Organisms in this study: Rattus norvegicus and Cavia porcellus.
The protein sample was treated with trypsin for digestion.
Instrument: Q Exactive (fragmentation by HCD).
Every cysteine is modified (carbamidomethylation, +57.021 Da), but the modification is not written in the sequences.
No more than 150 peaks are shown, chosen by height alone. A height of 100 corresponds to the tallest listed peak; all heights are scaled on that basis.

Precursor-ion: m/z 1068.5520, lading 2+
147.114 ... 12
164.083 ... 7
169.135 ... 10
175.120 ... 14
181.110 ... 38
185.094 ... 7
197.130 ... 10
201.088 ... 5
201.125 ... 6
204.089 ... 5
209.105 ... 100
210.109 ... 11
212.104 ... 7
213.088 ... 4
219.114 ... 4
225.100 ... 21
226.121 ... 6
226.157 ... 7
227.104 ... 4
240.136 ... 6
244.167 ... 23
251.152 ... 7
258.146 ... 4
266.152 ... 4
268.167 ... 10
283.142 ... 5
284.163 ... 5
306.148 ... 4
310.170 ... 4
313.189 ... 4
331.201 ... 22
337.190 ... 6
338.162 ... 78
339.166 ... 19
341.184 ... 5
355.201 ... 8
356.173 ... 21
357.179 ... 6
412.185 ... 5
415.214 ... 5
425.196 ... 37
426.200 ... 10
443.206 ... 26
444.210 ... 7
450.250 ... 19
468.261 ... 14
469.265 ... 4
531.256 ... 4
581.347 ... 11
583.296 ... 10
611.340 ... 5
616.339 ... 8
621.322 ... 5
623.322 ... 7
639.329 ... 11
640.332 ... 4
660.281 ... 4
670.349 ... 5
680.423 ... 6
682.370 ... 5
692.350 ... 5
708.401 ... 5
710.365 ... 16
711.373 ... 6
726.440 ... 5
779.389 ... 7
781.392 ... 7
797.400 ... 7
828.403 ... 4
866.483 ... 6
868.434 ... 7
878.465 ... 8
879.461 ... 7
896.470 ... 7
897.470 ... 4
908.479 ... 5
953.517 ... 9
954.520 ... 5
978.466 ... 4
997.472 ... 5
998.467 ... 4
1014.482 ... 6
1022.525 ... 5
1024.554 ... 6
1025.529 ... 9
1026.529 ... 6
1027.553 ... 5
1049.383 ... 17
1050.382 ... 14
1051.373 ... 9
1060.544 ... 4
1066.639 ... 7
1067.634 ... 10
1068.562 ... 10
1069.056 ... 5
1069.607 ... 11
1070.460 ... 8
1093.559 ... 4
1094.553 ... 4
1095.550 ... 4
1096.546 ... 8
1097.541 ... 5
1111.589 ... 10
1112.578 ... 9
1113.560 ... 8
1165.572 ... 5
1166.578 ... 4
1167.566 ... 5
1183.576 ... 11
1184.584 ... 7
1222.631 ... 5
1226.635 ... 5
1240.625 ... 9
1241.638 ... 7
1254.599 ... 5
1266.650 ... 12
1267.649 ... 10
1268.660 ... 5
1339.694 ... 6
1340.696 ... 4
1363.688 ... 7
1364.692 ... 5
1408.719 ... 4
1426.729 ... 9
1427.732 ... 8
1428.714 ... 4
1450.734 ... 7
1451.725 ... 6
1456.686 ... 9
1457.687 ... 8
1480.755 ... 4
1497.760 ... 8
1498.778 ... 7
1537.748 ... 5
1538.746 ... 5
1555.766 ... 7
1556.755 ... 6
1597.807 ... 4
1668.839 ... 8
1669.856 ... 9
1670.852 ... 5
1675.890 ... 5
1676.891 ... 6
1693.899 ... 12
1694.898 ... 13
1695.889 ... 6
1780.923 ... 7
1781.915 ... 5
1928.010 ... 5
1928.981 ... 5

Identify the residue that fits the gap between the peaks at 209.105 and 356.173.
Taking the difference yields 147.068, in agreement with phenylalanine (F), residue mass 147.068.

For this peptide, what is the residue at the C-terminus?
K, that is, lysine.

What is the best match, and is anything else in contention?
HAFSPVASVESASGEVLHSPK, 99%

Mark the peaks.
y1 147.11; int. PV-CO 169.14; a2 181.11; int. SP 185.09; int. PV 197.13; b2 209.11; b2+i 210.11; int. AF 219.11; int. HS 225.10; y2-H2O 226.16; int. VAS-H2O 240.14; y2 244.17; int. LH 251.15; int. VAS 258.15; int. SPV-H2O 266.15; int. PVA 268.17; int. SPV 284.16; int. AFS 306.15; y3-H2O 313.19; y3 331.20; b3-H2O 338.16; b3-H2O+i 339.17; int. SPVA 355.20; b3 356.17; b3+i 357.18; a4 415.21; b4-H2O 425.20; b4-H2O+i 426.20; b4 443.21; b4+i 444.21; y4-H2O 450.25; y4 468.26; y4+i 469.27; y5 581.35; b12-H2O²⁺ 583.30; a6 611.34; b6-H2O 621.32; b6 639.33; b6+i 640.33; y13²⁺ 670.35; y6 680.42; a7 682.37; b7-H2O 692.35; b7 710.37; b7+i 711.37; b8-H2O 779.39; b8 797.40; y8 866.48; b9-H2O 878.47; b9-H2O+i 879.46; b9 896.47; b9+i 897.47; y9 953.52; y9+i 954.52; y10 1024.55; b10 1025.53; b10+i 1026.53; y11-H2O 1093.56; y11-H2O+i 1094.55; y11-H2O+2i 1095.55; y11 1111.59; b12-H2O 1165.57; b12-H2O+i 1166.58; b12 1183.58; b12+i 1184.58; y12-H2O 1222.63; y12 1240.63; y12+i 1241.64; y13 1339.69; y13+i 1340.70; y14-H2O 1408.72; y14 1426.73; y14+i 1427.73; b15 1456.69; b15+i 1457.69; y15-NH3 1480.76; y15 1497.76; b16-H2O 1537.75; b16-H2O+i 1538.75; b16 1555.77; b17 1668.84; b17+i 1669.86; b17+2i 1670.85; y17-H2O 1675.89; y17-H2O+i 1676.89; y17 1693.90; y17+i 1694.90; y17+2i 1695.89; y18 1780.92; y18+i 1781.92; y19 1928.01